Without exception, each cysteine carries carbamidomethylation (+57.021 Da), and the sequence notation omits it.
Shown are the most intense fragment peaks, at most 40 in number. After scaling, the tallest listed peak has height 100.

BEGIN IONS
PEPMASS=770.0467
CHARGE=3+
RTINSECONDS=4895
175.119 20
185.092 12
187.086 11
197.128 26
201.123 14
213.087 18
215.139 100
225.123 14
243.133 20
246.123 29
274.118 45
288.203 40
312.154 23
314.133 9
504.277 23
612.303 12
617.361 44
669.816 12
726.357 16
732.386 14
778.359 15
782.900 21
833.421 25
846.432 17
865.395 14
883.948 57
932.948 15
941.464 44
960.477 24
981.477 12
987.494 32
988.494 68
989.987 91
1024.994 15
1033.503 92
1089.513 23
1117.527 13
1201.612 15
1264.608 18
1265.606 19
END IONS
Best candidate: WSDLSKNFLETDNEGNGILR
Conf.: strong
Other candidates: -
Mods: none; Share of listed intensity explained: 12%; Bond coverage: 3 of 19; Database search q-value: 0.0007; From protein: EF-hand calcium-binding domain-containing protein 6 (EFCAB6, Q5THR3); Residues: 849-868; Species: Homo sapiens; Neutral mass: 2307.118 Da; Residues whose order the peaks leave open: W1-S2, D3-I18
Fragment assignments:
175.119	y1
246.123	a2
274.118	b2
288.203	y2

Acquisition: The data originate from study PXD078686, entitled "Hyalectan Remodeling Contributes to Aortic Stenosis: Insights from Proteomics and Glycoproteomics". Derived from Homo sapiens. Sample details: material: aortic valve leaflet; extract: 4 M guanidine hydrochloride extract (core matrisome), deglycosylated. Digestion enzyme: trypsin. The spectra come from Q Exactive HF, and fragmentation was by HCD.